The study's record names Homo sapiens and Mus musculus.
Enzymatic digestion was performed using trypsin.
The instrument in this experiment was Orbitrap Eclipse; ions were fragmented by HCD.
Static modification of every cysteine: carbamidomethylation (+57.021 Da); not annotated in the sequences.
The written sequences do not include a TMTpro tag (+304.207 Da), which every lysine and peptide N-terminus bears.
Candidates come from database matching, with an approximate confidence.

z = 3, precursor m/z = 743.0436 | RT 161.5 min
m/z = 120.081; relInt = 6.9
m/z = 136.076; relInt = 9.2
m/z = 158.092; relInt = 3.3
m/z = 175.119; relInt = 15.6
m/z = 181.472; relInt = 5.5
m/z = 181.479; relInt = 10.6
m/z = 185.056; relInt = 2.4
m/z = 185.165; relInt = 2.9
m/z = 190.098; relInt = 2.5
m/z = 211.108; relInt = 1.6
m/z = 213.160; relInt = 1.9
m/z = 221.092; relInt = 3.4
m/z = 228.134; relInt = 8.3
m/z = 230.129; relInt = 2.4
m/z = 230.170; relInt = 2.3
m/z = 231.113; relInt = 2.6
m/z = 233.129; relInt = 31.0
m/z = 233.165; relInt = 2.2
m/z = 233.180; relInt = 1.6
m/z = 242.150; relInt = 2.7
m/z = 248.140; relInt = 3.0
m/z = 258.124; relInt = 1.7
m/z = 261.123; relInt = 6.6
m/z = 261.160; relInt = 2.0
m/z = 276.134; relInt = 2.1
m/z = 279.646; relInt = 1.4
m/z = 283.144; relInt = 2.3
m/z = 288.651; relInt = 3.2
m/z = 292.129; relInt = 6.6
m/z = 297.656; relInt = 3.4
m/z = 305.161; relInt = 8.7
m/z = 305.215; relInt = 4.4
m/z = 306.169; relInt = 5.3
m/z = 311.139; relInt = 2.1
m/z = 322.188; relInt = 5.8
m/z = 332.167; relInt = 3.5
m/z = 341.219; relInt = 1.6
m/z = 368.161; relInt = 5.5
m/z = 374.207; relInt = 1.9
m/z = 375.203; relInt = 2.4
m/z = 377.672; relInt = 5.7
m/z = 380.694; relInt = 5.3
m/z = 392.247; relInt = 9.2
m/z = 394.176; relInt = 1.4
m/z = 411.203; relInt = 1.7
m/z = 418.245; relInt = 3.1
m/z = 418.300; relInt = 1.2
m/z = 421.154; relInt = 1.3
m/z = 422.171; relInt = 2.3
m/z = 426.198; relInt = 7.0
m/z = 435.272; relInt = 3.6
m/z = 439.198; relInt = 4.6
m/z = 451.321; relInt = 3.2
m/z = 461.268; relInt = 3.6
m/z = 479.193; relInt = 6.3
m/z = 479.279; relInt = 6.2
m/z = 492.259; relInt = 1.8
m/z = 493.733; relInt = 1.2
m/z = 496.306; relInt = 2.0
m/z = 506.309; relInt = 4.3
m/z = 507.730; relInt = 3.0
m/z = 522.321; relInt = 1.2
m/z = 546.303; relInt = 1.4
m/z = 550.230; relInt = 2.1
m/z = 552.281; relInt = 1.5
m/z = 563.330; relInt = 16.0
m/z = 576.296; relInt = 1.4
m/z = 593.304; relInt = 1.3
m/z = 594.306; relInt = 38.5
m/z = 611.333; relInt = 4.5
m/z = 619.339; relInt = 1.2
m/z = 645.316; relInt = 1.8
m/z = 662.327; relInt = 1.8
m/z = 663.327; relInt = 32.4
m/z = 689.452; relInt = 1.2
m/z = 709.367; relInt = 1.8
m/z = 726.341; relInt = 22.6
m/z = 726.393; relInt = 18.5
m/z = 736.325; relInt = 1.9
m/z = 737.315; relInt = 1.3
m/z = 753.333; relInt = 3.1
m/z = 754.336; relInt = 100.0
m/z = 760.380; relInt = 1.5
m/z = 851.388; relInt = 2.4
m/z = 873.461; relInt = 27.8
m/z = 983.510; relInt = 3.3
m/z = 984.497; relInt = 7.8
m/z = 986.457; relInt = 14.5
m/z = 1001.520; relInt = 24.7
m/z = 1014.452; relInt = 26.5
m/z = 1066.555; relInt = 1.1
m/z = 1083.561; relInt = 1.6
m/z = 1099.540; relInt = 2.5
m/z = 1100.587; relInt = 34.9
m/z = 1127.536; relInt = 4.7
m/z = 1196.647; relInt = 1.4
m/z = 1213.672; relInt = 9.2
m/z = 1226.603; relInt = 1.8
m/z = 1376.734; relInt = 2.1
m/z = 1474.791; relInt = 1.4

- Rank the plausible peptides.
  SSDCPYIVQFYGALFR
Est. probability: 99%
Alternatives: none

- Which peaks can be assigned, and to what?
  120.081 (immonium F) | 136.076 (immonium Y) | 158.092 (y1-NH3) | 175.119 (y1) | 185.165 (int(IV-CO)) | 213.160 (int(IV)) | 221.092 (int(YG)) | 228.134 (int(VQ)) | 233.129 (int(PY-CO)) | 233.165 (int(LF-CO)) | 242.150 (int(GAL)) | 248.140 (int(QF-CO)) | 261.123 (int(PY)) | 261.160 (int(LF)) | 276.134 (int(QF)) | 283.144 (int(FY-CO)) | 292.129 (int(YGA)) | 305.161 (y2-NH3) | 305.215 (tag ion) | 311.139 (int(FY)) | 322.188 (y2) | 341.219 (int(IVQ)) | 368.161 (int(FYG)) | 374.207 (int(PYI)) | 375.203 (int(VQF)) | 392.247 (b1) | 418.245 (y3-NH3) | 421.154 (int(CPY)) | 435.272 (y3) | 439.198 (int(QFY)) | 461.268 (b2-H2O) | 479.279 (b2) | 506.309 (y4) | 546.303 (y5-NH3) | 563.330 (y5) | 576.296 (b3-H2O) | 594.306 (b3) | 709.367 (y6-NH3) | 726.341 (a4) | 726.393 (y6) | 736.325 (b4-H2O) | 754.336 (b4) | 851.388 (b5) | 873.461 (y7) | 984.497 (y8-NH3) | 986.457 (a6) | 1001.520 (y8) | 1014.452 (b6) | 1083.561 (y9-NH3) | 1099.540 (a7) | 1100.587 (y9) | 1127.536 (b7) | 1196.647 (y10-NH3) | 1213.672 (y10) | 1226.603 (b8) | 1376.734 (y11)